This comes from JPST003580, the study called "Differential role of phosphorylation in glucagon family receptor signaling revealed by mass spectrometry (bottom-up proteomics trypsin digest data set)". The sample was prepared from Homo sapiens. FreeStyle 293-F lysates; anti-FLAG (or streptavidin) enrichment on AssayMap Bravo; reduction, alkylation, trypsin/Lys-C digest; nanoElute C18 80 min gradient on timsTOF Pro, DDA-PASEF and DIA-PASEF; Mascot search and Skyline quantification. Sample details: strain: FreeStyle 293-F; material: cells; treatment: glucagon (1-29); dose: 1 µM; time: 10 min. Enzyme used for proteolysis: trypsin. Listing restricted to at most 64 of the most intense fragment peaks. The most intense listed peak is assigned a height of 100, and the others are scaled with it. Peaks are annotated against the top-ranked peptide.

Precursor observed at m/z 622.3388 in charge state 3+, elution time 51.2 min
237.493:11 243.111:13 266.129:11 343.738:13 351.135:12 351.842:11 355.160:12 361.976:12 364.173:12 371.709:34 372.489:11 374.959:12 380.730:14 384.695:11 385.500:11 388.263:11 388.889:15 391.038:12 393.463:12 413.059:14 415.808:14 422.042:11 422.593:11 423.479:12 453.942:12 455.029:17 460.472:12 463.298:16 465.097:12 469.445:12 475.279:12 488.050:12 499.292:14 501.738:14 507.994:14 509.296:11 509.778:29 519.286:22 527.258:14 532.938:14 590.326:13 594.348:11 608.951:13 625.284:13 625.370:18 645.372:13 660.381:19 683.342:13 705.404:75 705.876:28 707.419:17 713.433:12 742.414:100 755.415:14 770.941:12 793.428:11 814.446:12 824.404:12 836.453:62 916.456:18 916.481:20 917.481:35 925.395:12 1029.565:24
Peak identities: 388.263 y3 +IQK, 742.414 y6 +PEQ, 371.709 y6^2, 916.481 y8 +SS, 1029.565 y9 +L, 705.876 y12^2 +HLM, 755.415 y13^2 +V, 243.111 b2 +(cam)-AN, 705.404 b6, 836.453 b7 +M, 499.292 y4-NH3, 509.778 b9-H2O^2
Suggested sequence: (cam)-ANIVHLMLSSPEQIQK
Conf.: medium, 70%
Precursor neutral mass: 1863.995 Da